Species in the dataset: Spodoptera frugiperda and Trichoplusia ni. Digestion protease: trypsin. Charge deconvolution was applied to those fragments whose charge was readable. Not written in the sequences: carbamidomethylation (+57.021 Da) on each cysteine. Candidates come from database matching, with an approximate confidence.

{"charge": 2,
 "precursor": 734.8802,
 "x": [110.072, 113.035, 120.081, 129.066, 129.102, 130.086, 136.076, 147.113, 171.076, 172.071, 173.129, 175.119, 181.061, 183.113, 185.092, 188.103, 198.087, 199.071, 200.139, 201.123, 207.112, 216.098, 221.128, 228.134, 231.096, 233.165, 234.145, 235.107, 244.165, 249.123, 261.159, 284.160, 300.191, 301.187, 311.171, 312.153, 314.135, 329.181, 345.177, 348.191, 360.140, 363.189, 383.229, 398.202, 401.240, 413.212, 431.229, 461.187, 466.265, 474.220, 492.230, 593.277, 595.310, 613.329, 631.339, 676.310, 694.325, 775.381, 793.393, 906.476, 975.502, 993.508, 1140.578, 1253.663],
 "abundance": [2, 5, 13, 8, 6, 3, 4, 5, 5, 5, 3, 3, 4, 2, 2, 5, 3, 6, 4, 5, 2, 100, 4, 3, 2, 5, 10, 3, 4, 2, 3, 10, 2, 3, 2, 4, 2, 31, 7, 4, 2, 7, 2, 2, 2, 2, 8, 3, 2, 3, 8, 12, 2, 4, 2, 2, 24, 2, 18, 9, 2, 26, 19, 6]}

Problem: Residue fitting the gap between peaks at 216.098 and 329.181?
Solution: They sit 113.083 apart, and that matches leucine or isoleucine (L/I) (residue mass 113.084).

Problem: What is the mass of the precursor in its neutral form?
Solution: With 1.00728 as the proton mass, (m/z − 1.00728) × 2 = 1467.746 Da.

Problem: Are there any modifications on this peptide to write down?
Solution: None to report.

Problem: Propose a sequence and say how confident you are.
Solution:
  TNLFSLVTTEESK (prob. 0.99)

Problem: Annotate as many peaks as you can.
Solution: 120.08 [F immonium]; 129.10 [y1-18]; 130.09 [y1-17]; 147.11 [y1]; 173.13 [internal SL-28]; 183.11 [internal SL-18]; 188.10 [a2]; 198.09 [b2-18]; 199.07 [b2-17]; 200.14 [internal NL-28]; 201.12 [internal SL]; 207.11 [internal FS-28]; 216.10 [b2]; 228.13 [internal NL]; 231.10 [internal TE]; 233.17 [internal LF-28]; 234.15 [y2]; 235.11 [internal FS]; 261.16 [internal LF]; 300.19 [internal SLV]; 301.19 [a3]; 311.17 [b3-18]; 312.15 [b3-17]; 329.18 [b3]; 345.18 [y3-18]; 348.19 [internal LFS]; 360.14 [internal TEE]; 363.19 [y3]; 401.24 [internal SLVT]; 461.19 [internal TTEE]; 474.22 [y4-18]; 492.23 [y4]; 593.28 [y5]; 676.31 [y6-18]; 694.33 [y6]; 775.38 [y7-18]; 793.39 [y7]; 906.48 [y8]; 975.50 [y9-18]; 993.51 [y9]; 1140.58 [y10]; 1253.66 [y11]

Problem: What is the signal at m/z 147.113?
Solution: m/z 147.113 = y1; the last residue (K), charge 1+.

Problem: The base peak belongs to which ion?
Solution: Identity of m/z 216.098: b2 - the first 2 residues (TN), charge 1+.

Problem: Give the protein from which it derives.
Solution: SFRICE_008158 (LOC118275511, A0A2H1VET3, Spodoptera frugiperda), residues 243 to 255.